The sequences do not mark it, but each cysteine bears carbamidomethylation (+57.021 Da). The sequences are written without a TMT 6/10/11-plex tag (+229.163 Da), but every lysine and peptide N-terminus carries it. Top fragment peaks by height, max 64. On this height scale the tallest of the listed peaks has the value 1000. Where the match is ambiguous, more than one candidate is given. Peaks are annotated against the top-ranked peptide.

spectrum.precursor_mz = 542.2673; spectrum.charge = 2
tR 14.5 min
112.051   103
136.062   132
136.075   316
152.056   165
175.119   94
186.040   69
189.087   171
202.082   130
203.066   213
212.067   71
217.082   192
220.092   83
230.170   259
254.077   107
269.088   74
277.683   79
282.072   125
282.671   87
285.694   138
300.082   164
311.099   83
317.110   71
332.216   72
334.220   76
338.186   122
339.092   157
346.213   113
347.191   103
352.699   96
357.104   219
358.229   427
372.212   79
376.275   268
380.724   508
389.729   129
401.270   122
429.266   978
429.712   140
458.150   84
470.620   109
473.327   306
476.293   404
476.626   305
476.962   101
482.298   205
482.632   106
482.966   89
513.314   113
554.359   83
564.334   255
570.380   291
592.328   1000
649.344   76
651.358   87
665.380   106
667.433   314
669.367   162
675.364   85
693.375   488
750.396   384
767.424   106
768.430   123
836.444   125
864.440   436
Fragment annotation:
m/z 220.092: y2 +NS
m/z 358.229: b1 +Q
m/z 429.266: b2 +A
m/z 592.328: b3 +Y
m/z 693.375: b4 +T
m/z 750.396: b5 +G
m/z 864.440: b6 +N
m/z 202.082: y2-H2O
m/z 203.066: y2-NH3
m/z 317.110: y3-NH3
m/z 675.364: b4-H2O
m/z 401.270: a2
m/z 564.334: a3
m/z 665.380: a4
m/z 836.444: a6
m/z 136.075: Imm-Y
m/z 230.170: tag ion
Candidates:
  QAYTGNNS (confidence 99%)
Modified residues: only the fixed ones
Matched intensity: 44%
Backbone bonds with an ion: 6 of 7
Organism: Homo sapiens
Precursor neutral mass: 1082.520 Da

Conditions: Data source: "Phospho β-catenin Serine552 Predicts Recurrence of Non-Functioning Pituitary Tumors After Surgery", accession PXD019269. Species sampled: Homo sapiens. SDS lysis of frozen tumour tissue, pooling per subgroup, trypsin digestion, TMT 4-plex labelling, basic pH RP fractionation into 12 fractions, TiO2 phosphopeptide enrichment; nanoLC-MS/MS on Orbitrap Fusion/Velos, HCD, data-dependent. Experimental condition: material: pituitary tumour tissue; clinical group: non-functioning pituitary tumour; extract: TiO2 phosphopeptide enrichment; tmt channels: non-invasive/non-recurrent (126), invasive (127, 129), recurrent (130); fraction: bRPLC fraction 10. Digestion enzyme: trypsin. Ions fragmented via HCD.